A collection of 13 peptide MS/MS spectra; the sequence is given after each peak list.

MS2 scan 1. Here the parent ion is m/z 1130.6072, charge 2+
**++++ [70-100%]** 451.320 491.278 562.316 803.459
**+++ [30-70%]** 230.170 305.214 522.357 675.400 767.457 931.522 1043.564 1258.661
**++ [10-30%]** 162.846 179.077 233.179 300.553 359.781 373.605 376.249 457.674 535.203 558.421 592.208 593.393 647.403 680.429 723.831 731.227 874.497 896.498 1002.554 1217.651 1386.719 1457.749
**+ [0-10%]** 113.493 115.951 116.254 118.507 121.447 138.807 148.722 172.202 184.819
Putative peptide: (+304.21)-ADALQAGASQFESSAAK(+304.21)
Probability: 0.99
Modified residues: a TMTpro tag on the N-terminus and a TMTpro tag on K17
Chemical formula: C85[13C]14H160N22[15N]4O33
Labelled peaks:
- y1+, 451.32
- y2+, 522.36
- y3+, 593.39
- y4+, 680.43
- y5+, 767.46
- y6+, 896.50
- y7+, 1043.56
- y9+, 1258.66
- y11+, 1386.72
- y12+, 1457.75
- b1+, 376.25
- b2+, 491.28
- b3+, 562.32
- b4+, 675.40
- b5+, 803.46
- b6+, 874.50
- b7+, 931.52
- b8+, 1002.55
- b10+, 1217.65
- a4+, 647.40
- cleaved tag, 305.21

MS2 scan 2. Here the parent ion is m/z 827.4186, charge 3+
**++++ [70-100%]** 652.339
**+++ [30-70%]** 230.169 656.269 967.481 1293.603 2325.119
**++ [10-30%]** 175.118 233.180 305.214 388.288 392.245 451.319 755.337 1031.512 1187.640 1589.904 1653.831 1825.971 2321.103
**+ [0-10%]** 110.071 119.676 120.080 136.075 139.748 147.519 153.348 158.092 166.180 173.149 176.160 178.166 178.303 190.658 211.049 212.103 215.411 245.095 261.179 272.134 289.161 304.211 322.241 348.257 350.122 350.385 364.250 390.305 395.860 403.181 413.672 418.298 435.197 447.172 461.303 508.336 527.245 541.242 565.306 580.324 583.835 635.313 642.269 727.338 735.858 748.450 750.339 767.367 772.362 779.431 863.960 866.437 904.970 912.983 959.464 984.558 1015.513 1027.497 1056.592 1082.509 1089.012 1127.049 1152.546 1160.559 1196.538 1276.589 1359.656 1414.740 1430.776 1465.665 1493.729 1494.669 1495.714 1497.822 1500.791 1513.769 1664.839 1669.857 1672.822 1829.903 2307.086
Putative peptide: [+304.2071]-SC[+45.9877]DVK[+304.2071]PNDTVDSLYNR
Probability: 0.90
Labelled peaks:
- y1+, 175.12
- y2+, 289.16
- y4+, 565.31
- y5+, 652.34
- y6+, 767.37
- y7+, 866.44
- y8+, 967.48
- y9+, 1082.51
- y11+, 1293.60
- y13++, 912.98
- b1+, 392.25
- b2+, 541.24
- b3+, 656.27
- b4+, 755.34
- b5+, 1187.64
- b8+, 1513.77
- y1-NH3+, 158.09
- y2-NH3+, 272.13
- y3-NH3+, 435.20
- y5-NH3+, 635.31
- y6-NH3+, 750.34
- a1+, 364.25
- a4+, 727.34
- int(PN), 212.10
- int(TVDS), 403.18
- int(PNDTV), 527.25
- int(PNDTVD), 642.27
- Imm-Y, 136.08
- cleaved tag, 305.21

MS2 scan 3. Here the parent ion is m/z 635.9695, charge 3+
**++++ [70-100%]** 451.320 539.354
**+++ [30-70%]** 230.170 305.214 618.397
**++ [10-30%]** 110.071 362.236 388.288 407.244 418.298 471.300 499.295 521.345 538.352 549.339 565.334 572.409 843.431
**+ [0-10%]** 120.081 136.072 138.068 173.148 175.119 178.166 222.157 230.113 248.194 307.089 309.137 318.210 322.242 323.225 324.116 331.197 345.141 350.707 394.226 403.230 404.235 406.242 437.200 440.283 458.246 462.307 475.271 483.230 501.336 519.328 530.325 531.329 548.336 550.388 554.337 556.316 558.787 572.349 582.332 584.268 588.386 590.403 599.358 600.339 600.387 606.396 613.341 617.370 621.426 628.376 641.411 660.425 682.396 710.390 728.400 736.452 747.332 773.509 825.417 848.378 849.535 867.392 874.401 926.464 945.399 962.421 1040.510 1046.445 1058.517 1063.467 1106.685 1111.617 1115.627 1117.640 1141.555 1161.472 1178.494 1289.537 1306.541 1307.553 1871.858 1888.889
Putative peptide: [+304.2071]-GHTQDTNTYFLC[+45.9877]R
Probability: 0.90
Labelled peaks:
- y1+, 175.12
- y2+, 324.12
- y3+, 437.20
- y4+, 584.27
- y5+, 747.33
- y6+, 848.38
- y7+, 962.42
- y8+, 1063.47
- y9+, 1178.49
- b1+, 362.24
- b2+, 499.30
- b3+, 600.34
- b4+, 728.40
- b5+, 843.43
- b7+, 1058.52
- y2-NH3+, 307.09
- y7-NH3+, 945.40
- y8-NH3+, 1046.45
- y9-NH3+, 1161.47
- y10-NH3+, 1289.54
- b3-H2O+, 582.33
- b4-H2O+, 710.39
- b5-H2O+, 825.42
- b6-H2O+, 926.46
- b7-H2O+, 1040.51
- b8-H2O+, 1141.56
- a2+, 471.30
- a3+, 572.35
- int(TQD), 345.14
- Imm-H, 110.07
- Imm-F, 120.08
- cleaved tag, 305.21

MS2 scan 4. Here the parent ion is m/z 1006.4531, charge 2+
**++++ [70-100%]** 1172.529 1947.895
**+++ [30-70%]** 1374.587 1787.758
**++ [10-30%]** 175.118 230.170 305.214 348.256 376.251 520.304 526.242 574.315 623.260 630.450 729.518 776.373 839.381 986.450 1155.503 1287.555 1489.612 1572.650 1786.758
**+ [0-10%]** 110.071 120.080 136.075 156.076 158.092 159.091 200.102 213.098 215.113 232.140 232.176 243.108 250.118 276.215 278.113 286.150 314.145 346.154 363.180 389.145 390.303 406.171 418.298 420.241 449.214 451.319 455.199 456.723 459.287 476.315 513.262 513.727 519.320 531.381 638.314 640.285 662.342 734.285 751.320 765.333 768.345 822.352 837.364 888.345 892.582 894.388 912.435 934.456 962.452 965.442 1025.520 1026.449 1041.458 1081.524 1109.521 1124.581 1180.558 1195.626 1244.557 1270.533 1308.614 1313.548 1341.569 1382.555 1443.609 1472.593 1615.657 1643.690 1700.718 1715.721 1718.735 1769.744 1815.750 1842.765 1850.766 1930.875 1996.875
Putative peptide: (+304.21)-AM(+15.99)DSDWFAQNYMGR
Probability: 0.99
Modified residues: a TMTpro tag on the N-terminus and oxidation on M2
Chemical formula: C81[13C]7H127N21[15N]2O27S2
Labelled peaks:
- y1+, 175.12
- y2+, 232.14
- y3+, 363.18
- y4+, 526.24
- y5+, 640.29
- y6+, 768.35
- y7+, 839.38
- y8+, 986.45
- y9+, 1172.53
- y10+, 1287.56
- y11+, 1374.59
- y12+, 1489.61
- b1+, 376.25
- b3+, 638.31
- b6+, 1026.45
- b8+, 1244.56
- y1-NH3+, 158.09
- y2-NH3+, 215.11
- y3-NH3+, 346.15
- y5-NH3+, 623.26
- y6-NH3+, 751.32
- y10-NH3+, 1270.53
- y12-NH3+, 1472.59
- y13-CH4SO+, 1572.65
- b2-CH4SO+, 459.29
- b3-CH4SO+, 574.32
- b5-CH4SO+, 776.37
- b6-CH4SO+, 962.45
- b7-CH4SO+, 1109.52
- b7-H2O+, 1155.50
- b8-CH4SO+, 1180.56
- b9-CH4SO+, 1308.61
- a1+, 348.26
- int(AQ), 200.10
- int(QN), 243.11
- int(NY-CO), 250.12
- int(NY), 278.11
- int(AQN), 314.15
- int(SDW), 389.15
- int(QNY), 406.17
- Imm-F, 120.08
- Imm-Y, 136.08
- Imm-W, 159.09
- cleaved tag, 305.21

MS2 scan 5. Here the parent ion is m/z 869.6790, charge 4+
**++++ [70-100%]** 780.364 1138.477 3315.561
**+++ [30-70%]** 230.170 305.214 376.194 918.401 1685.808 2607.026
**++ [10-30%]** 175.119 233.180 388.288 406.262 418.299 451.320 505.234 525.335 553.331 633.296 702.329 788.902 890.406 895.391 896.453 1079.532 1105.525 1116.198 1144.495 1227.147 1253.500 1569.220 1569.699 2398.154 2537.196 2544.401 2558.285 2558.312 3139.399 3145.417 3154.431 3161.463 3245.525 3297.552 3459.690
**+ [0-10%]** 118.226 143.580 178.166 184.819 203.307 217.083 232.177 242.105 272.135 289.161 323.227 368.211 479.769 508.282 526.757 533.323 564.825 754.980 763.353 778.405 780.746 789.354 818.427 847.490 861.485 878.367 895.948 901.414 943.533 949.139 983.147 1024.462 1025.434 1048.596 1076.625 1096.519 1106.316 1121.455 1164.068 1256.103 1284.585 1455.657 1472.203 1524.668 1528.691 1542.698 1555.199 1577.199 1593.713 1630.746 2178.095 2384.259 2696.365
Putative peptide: [+304.2071]-TFC[+45.9877]SEPEK[+304.2071]VDK[+304.2071]DNEDFQESNR
Probability: 0.90
Labelled peaks:
- y1+, 175.12
- y2+, 289.16
- y3+, 376.19
- y4+, 505.23
- y5+, 633.30
- y6+, 780.36
- y7+, 895.39
- y9+, 1138.48
- y10+, 1253.50
- y11+, 1685.81
- y16+, 2558.29
- y17+++, 896.45
- b1+, 406.26
- b2+, 553.33
- b3+, 702.33
- b4+, 789.35
- b5+, 918.40
- b7+, 1144.50
- b8++, 788.90
- b10++, 895.95
- b15+, 2696.37
- y2-NH3+, 272.14
- y7-NH3+, 878.37
- y9-NH3+, 1121.46
- a2+, 525.34
- a5+, 890.41
- int(SE), 217.08
- cleaved tag, 305.21

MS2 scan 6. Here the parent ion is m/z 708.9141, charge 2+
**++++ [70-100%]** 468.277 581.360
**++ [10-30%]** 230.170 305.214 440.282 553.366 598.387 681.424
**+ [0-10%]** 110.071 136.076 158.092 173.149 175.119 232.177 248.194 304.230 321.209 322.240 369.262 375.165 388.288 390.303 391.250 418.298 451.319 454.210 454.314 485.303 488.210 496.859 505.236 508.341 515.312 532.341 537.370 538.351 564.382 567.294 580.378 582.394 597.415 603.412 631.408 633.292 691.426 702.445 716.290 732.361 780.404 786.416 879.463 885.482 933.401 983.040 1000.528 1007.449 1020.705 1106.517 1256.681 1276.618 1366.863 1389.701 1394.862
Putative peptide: [+304.2071]-LNVC[+45.9877]VSK[+304.2071]
Probability: 0.90
Labelled peaks:
- y1+, 451.32
- y2+, 538.35
- y4+, 786.42
- y5+, 885.48
- b1+, 418.30
- b2+, 532.34
- b3+, 631.41
- b4+, 780.40
- b2-NH3+, 515.31
- a1+, 390.30
- a3+, 603.41
- cleaved tag, 305.21

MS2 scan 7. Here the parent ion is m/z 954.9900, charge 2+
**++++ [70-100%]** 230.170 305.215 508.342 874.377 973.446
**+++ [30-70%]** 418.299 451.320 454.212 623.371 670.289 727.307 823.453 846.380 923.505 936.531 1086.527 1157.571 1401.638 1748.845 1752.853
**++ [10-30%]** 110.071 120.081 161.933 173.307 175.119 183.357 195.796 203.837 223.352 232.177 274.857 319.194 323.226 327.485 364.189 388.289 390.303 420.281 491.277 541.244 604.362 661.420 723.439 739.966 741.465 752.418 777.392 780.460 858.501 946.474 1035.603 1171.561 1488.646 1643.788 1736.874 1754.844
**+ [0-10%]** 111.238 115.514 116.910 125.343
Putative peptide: [+304.2071]-C[+45.9877]SEGFVLAEDGK[+304.2071]
Probability: 0.90
Labelled peaks:
- y1+, 451.32
- y2+, 508.34
- y3+, 623.37
- y4+, 752.42
- y5+, 823.45
- y6+, 936.53
- y7+, 1035.60
- b1+, 454.21
- b2+, 541.24
- b3+, 670.29
- b4+, 727.31
- b5+, 874.38
- b6+, 973.45
- b7+, 1086.53
- b8+, 1157.57
- b10+, 1401.64
- a5+, 846.38
- p-NH3++, 946.47
- Imm-F, 120.08
- cleaved tag, 305.22

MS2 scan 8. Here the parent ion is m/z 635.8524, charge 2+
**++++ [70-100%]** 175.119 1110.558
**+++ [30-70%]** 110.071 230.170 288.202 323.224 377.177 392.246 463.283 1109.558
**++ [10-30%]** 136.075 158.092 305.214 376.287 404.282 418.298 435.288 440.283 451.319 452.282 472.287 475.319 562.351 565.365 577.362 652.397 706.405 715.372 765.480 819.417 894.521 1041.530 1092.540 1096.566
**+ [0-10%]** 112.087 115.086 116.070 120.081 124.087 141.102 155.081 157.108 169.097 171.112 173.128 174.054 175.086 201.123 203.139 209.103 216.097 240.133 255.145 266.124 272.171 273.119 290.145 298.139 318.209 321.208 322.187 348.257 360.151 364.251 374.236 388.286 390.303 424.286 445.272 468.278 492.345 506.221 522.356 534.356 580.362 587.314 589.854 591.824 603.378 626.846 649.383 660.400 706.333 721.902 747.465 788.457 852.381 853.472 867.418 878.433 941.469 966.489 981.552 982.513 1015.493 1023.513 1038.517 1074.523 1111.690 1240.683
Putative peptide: (+304.21)-FLSLESDR
Probability: 0.99
Modified residues: a TMTpro tag on the N-terminus
Chemical formula: C50[13C]7H92N12[15N]2O18
Labelled peaks:
- y1+, 175.12
- y2+, 290.15
- y3+, 377.18
- y4+, 506.22
- y6+, 706.33
- y7+, 819.42
- b1+, 452.28
- b2+, 565.37
- b3+, 652.40
- b4+, 765.48
- b5+, 894.52
- b6+, 981.55
- y1-H2O+, 157.11
- y1-NH3+, 158.09
- y2-NH3+, 273.12
- y3-NH3+, 360.15
- b4-H2O+, 747.47
- a1+, 424.29
- p-H2O++, 626.85
- Imm-R-NH3, 112.09
- Imm-F, 120.08
- cleaved tag, 305.21

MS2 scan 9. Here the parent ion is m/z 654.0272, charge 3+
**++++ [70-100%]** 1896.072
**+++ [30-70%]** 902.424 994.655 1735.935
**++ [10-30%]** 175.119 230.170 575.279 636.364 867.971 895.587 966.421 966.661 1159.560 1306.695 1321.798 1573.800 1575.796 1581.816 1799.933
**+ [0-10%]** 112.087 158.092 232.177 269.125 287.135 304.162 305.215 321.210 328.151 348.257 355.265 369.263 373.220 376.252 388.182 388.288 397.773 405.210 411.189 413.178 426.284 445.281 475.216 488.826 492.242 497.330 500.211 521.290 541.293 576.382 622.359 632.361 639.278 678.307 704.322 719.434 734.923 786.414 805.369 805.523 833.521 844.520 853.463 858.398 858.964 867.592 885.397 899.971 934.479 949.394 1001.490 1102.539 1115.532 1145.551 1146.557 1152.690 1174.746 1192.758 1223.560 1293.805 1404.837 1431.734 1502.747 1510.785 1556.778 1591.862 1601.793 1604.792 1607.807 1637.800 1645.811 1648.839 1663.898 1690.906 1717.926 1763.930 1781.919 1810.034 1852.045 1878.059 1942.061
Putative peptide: (+304.21)-K(+304.21)GTVPTEM(+15.99)STER
Probability: 0.99
Modified residues: a TMTpro tag on the N-terminus, a TMTpro tag on K1 and oxidation on M8
Chemical formula: C70[13C]14H144N18[15N]4O28S
Labelled peaks:
- y1+, 175.12
- y2+, 304.16
- y3+, 405.21
- y4+, 492.24
- y5+, 639.28
- y8+, 966.42
- y11+, 1223.56
- b1++, 369.26
- b2++, 397.77
- b3+, 895.59
- b4+, 994.66
- b6+, 1192.76
- b7+, 1321.80
- b8++, 734.92
- y1-NH3+, 158.09
- y2-NH3+, 287.14
- y3-NH3+, 388.18
- y4-NH3+, 475.22
- y5-CH4SO+, 575.28
- y6-CH4SO+, 704.32
- y7-CH4SO+, 805.37
- y8-CH4SO+, 902.42
- y8-NH3+, 949.39
- y9-CH4SO+, 1001.49
- y10-CH4SO+, 1102.54
- y11-CH4SO+, 1159.56
- b4-H2O++, 488.83
- b6-H2O+, 1174.75
- b8-CH4SO+, 1404.84
- a3+, 867.59
- a4+, 966.66
- a7+, 1293.81
- int(PTE), 328.15
- Imm-R-NH3, 112.09
- cleaved tag, 305.22

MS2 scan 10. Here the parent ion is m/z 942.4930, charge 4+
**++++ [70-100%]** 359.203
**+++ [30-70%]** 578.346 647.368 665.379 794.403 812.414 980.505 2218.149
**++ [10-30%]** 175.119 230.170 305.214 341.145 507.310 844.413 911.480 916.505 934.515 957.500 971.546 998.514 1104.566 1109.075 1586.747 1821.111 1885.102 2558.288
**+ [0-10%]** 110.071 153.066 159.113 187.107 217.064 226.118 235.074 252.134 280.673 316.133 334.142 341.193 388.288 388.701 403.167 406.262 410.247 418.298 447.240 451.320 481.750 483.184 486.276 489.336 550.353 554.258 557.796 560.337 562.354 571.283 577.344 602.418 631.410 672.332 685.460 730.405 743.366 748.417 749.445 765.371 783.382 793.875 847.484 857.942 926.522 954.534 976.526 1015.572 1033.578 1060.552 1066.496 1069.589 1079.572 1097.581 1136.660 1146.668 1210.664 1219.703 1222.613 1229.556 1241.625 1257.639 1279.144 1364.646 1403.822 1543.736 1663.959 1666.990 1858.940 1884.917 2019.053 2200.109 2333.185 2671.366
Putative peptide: [+304.2071]-TTASM[+15.9949]VSVLPQDPTK[+304.2071]PC[+45.9877]VHFLTATPDPSR
Probability: 0.90
Labelled peaks:
- y1+, 175.12
- y3+, 359.20
- y5+, 571.28
- y6+, 672.33
- y7+, 743.37
- y8+, 844.41
- y9+, 957.50
- y10+, 1104.57
- y11+, 1241.63
- y14+, 1586.75
- y14++, 793.88
- y15+, 2019.05
- y16++, 1060.55
- y17++, 1109.08
- y20++, 1279.14
- b1+, 406.26
- b2+, 507.31
- b3+, 578.35
- b4+, 665.38
- b5+, 812.41
- b6+, 911.48
- b7+, 998.51
- b8+, 1097.58
- b9+, 1210.66
- y3-H2O+, 341.19
- y5-NH3+, 554.26
- y17-NH3+, 2200.11
- b3-H2O+, 560.34
- b4-H2O+, 647.37
- b5-CH4SO+, 748.42
- b5-H2O+, 794.40
- b6-CH4SO+, 847.48
- b7-CH4SO+, 934.52
- b7-H2O+, 980.51
- b8-CH4SO+, 1033.58
- b8-H2O+, 1079.57
- b9-CH4SO+, 1146.67
- a3+, 550.35
- a8+, 1069.59
- int(VS-CO), 159.11
- int(VS), 187.11
- int(SM[+15.9949]-H2O), 217.06
- int(PQ), 226.12
- int(SM[+15.9949]), 235.07
- int(SM[+15.9949]V-H2O), 316.13
- int(SM[+15.9949]V), 334.14
- int(PQD), 341.15
- int(PC[+45.9877]VH), 483.18
- int(PTK[+304.2071]), 631.41
- int(PQDPTK[+304.2071]), 971.55
- int(PTK[+304.2071]PC[+45.9877]V), 976.53
- Imm-H, 110.07
- cleaved tag, 305.21

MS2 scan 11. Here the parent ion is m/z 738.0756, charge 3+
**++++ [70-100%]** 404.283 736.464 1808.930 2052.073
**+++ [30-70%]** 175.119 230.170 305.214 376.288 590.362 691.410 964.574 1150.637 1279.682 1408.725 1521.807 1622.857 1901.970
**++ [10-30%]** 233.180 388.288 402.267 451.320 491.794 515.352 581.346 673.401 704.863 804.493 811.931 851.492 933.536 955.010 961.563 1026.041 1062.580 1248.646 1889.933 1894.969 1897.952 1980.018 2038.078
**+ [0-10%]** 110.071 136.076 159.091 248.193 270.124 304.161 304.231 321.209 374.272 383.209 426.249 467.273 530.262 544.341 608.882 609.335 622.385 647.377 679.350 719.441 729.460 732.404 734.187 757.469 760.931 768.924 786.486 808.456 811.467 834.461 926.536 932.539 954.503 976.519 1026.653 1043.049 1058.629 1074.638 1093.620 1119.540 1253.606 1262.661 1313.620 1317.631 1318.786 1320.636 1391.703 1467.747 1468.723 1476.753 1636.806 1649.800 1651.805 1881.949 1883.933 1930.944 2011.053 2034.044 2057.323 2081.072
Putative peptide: (+304.21)-VWTIEEGELDK(+304.21)ER
Probability: 0.99
Modified residues: a TMTpro tag on the N-terminus and a TMTpro tag on K11
Chemical formula: C86[13C]14H160N20[15N]4O31
Labelled peaks:
- y1+, 175.12
- y2+, 304.16
- y3+, 736.46
- y4+, 851.49
- y4++, 426.25
- y5+, 964.57
- y6+, 1093.62
- y7+, 1150.64
- y8+, 1279.68
- y9+, 1408.73
- y9++, 704.86
- y10+, 1521.81
- y11+, 1622.86
- y11++, 811.93
- y12+, 1808.93
- b1+, 404.28
- b2+, 590.36
- b3+, 691.41
- b4+, 804.49
- b5+, 933.54
- b6+, 1062.58
- b8+, 1248.65
- b10+, 1476.75
- y3-NH3+, 719.44
- y4-NH3+, 834.46
- y8-NH3+, 1262.66
- y9-NH3+, 1391.70
- b3-H2O+, 673.40
- b4-H2O+, 786.49
- a1+, 376.29
- p-NH3+++, 732.40
- int(WTIE), 530.26
- Imm-W, 159.09
- cleaved tag, 305.21

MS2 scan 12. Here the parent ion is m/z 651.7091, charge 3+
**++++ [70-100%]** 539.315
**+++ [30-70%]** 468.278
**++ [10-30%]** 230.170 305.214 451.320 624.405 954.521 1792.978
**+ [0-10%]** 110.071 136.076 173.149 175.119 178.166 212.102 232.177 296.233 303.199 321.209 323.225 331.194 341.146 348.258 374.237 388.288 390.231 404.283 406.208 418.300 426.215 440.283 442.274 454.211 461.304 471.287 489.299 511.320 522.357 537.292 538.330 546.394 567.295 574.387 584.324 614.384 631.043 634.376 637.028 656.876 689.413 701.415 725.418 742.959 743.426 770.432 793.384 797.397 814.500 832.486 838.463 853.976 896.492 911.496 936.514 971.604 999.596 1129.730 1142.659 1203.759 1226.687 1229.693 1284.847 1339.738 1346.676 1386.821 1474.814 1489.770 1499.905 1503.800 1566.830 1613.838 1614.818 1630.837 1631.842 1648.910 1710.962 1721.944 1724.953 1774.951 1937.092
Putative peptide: [+304.2071]-C[+45.9877]IK[+304.2071]PNEYK[+304.2071]
Probability: 0.90
Labelled peaks:
- y1+, 451.32
- y2+, 614.38
- y3+, 743.43
- y5+, 954.52
- y6+, 1386.82
- y7+, 1499.91
- b1+, 454.21
- b2+, 567.30
- b3+, 999.60
- b6+, 1339.74
- y3-H2O+, 725.42
- y5-H2O+, 936.51
- a1+, 426.22
- a3+, 971.60
- Imm-Y, 136.08
- cleaved tag, 305.21

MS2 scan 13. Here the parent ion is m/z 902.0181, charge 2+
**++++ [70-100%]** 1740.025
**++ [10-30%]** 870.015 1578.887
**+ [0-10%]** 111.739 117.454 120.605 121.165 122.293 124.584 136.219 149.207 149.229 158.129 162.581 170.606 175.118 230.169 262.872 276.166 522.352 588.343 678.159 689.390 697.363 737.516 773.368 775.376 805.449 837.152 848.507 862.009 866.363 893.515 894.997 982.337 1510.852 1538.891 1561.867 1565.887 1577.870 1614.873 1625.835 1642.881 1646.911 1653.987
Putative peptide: (+304.21)-K(+304.21)TEM(+15.99)TQAITR
Probability: 0.90
Modified residues: a TMTpro tag on the N-terminus, a TMTpro tag on K1 and oxidation on M4
Chemical formula: C64[13C]14H137N17[15N]4O24S
Labelled peaks:
- y1+, 175.12
- y2+, 276.17
- y5+, 588.34
- y6+, 689.39
- b1+, 737.52
- b8-NH3+, 1510.85
- p-CH4SO++, 870.02

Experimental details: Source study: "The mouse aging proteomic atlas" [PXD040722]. The sample analysed here came from Mus musculus. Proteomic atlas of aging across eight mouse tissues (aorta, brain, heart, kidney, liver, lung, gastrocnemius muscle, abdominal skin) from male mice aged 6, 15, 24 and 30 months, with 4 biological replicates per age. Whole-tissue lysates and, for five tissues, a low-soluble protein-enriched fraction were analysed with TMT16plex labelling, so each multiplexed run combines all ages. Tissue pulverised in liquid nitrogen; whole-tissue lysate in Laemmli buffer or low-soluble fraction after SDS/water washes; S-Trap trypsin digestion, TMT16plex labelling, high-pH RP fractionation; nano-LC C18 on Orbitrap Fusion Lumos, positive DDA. The peptides come from proteins digested with trypsin. Instrument of acquisition: Orbitrap Fusion Lumos.